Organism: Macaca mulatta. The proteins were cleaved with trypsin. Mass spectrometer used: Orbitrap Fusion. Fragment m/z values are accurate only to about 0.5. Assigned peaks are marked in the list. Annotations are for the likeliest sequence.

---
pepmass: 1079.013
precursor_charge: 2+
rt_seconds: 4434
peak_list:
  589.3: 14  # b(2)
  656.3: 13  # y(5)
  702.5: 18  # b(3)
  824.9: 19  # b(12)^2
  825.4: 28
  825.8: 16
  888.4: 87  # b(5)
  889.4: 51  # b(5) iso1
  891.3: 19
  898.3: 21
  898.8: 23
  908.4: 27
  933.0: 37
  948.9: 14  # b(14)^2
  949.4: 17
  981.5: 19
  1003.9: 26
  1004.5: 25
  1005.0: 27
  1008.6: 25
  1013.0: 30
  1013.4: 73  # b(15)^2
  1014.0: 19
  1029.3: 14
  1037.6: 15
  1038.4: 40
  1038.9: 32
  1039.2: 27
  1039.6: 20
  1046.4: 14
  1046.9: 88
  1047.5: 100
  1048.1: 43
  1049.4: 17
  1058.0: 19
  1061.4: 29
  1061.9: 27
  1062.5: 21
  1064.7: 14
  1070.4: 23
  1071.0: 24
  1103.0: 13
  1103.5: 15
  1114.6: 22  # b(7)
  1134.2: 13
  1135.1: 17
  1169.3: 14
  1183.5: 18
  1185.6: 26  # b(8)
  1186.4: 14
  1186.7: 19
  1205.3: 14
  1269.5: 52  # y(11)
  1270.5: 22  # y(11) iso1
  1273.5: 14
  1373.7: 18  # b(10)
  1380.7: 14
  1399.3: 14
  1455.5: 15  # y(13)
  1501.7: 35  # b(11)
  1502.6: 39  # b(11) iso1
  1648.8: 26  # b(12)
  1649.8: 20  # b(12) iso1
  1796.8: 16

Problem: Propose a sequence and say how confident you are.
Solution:
- (+304.21)-FHLGEPEASTQFM(+15.99)TQN, probability 99%